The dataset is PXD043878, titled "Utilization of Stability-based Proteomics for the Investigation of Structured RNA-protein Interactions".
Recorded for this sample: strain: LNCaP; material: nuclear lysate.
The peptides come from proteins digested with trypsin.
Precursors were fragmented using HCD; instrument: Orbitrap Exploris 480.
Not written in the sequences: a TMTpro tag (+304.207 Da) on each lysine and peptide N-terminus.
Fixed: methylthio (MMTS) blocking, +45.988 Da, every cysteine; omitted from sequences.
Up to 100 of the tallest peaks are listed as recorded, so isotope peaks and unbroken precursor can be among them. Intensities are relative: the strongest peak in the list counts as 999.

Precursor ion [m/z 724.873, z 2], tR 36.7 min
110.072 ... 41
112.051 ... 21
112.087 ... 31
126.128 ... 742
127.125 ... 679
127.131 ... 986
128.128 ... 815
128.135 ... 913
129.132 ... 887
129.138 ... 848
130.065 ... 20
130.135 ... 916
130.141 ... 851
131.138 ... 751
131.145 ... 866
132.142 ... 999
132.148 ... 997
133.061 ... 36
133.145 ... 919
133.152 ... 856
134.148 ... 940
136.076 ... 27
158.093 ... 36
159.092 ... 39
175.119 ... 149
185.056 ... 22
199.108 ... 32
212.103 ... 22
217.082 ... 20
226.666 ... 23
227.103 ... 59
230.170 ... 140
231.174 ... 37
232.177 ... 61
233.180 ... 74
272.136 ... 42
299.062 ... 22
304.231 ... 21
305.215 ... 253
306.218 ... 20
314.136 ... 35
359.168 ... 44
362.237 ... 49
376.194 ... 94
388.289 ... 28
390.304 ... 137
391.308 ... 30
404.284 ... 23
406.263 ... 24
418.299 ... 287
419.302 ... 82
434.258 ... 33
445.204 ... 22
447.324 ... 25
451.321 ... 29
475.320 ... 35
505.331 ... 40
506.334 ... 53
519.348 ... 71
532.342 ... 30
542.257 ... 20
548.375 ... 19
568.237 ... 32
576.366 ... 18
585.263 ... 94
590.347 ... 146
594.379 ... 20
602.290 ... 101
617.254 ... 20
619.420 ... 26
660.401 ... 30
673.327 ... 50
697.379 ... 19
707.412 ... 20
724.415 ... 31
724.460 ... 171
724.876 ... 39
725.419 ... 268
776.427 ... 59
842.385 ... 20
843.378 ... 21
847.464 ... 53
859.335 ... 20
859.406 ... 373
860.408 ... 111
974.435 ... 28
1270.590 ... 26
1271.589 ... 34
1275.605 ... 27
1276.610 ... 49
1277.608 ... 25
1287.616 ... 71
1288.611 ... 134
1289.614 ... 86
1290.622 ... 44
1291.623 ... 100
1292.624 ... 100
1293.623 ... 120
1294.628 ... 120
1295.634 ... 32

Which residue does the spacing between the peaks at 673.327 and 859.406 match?
The gap comes to 186.079. The residue that fits is tryptophan (W), residue mass 186.079.

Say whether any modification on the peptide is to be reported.
The answer is no.

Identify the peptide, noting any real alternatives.
GIDWAPESNR
Chance of being right: 99%

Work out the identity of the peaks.
112.087 = R-NH3 immonium | 126.128 = tag reporter | 127.125 = tag reporter | 127.131 = tag reporter | 128.128 = tag reporter | 128.135 = tag reporter | 129.132 = tag reporter | 129.138 = tag reporter | 130.135 = tag reporter | 130.141 = tag reporter | 131.138 = tag reporter | 131.145 = tag reporter | 132.142 = tag reporter | 132.148 = tag reporter | 133.145 = tag reporter | 133.152 = tag reporter | 134.148 = tag reporter | 158.093 = y1-NH3 | 159.092 = W immonium | 175.119 = y1 | 272.136 = y2-NH3 | 305.215 = whole tag | 306.218 = whole tag isotope | 314.136 = int. PES | 359.168 = y3-NH3 | 362.237 = b1 | 376.194 = y3 | 447.324 = a2 | 475.320 = b2 | 585.263 = y5-NH3 | 590.347 = b3 | 602.290 = y5 | 673.327 = y6 | 724.876 = p^2+ | 776.427 = b4 | 842.385 = y7-NH3 | 847.464 = b5 | 859.406 = y7 | 860.408 = y7 isotope | 974.435 = y8

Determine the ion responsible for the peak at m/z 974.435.
At m/z 974.435: y8, corresponding to the last 8 residues (DWAPESNR), charge 1+.